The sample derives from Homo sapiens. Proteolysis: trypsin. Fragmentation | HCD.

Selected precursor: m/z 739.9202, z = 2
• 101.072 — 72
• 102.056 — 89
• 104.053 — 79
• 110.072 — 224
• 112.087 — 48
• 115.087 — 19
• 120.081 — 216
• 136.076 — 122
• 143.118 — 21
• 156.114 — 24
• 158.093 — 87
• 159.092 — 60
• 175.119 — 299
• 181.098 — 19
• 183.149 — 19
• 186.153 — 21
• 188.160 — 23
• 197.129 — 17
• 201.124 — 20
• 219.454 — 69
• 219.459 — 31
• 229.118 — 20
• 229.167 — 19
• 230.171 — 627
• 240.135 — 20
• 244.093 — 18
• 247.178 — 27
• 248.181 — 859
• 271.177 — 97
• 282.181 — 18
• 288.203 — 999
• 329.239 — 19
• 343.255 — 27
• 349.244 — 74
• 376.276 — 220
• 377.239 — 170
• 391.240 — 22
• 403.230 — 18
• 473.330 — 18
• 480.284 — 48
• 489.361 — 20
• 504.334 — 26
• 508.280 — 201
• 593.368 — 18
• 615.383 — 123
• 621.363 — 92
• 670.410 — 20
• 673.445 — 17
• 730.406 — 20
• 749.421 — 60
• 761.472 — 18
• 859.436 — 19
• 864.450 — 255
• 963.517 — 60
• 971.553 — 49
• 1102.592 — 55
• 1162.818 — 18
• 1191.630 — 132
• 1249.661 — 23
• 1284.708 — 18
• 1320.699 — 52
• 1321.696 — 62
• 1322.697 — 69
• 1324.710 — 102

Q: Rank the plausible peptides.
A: (+229.16)-FMLQDVLDLR (98%)

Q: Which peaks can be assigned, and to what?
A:
ion	m/z
y_2	288.203
cleaved tag	230.171
y_1	175.119
b_5	864.450
immonium F	120.081
b_2	508.280
b_1	377.239
b_8	1191.630
y_5	615.383
y_2-NH3	271.177
b_3	621.363
y_1-NH3	158.093
immonium M	104.053
a_1	349.244
immonium Q	101.072
b_6	963.517
b_4	749.421
y_9	1102.592
y_8	971.553
immonium R-NH3	112.087
a_2	480.284
int LD-CO	201.124
int LD	229.118
y_6	730.406
y_3	403.230
int QD	244.093
a_3	593.368

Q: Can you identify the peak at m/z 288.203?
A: Identity of m/z 288.203: y_2 - the last 2 residues (LR), charge 1+.

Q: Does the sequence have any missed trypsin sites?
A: No site was missed.

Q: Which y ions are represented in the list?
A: y1, y2, y3, y5, y6, y8 and y9.